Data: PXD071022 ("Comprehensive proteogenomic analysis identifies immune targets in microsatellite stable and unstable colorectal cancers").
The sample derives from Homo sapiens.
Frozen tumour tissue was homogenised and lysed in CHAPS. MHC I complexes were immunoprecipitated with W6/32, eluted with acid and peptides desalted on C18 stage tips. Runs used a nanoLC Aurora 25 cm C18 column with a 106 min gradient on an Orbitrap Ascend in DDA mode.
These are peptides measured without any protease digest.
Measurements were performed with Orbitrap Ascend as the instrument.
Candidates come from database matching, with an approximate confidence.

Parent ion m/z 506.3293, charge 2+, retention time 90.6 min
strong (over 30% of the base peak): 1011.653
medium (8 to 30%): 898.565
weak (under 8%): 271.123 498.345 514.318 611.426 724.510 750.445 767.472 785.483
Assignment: MRLLPRLL (90%)
Chemical formula: C46H86N14O9S | Precursor mass error: +1.7 ppm | Bonds covered: 4 of 7 | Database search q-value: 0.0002 | Source protein: Translocon-associated protein subunit alpha (SSR1, P43307) | Residues: 1-8 | Taxon: Homo sapiens | Order not shown by the fragments: M1-R2, P5-R6
Ion assignments: 498.345 y4 | 611.426 y5 | 724.510 y6 | 514.318 b4 | 767.472 b6 | 271.123 b2-NH3 | 750.445 b6-NH3 | 1011.653 precursor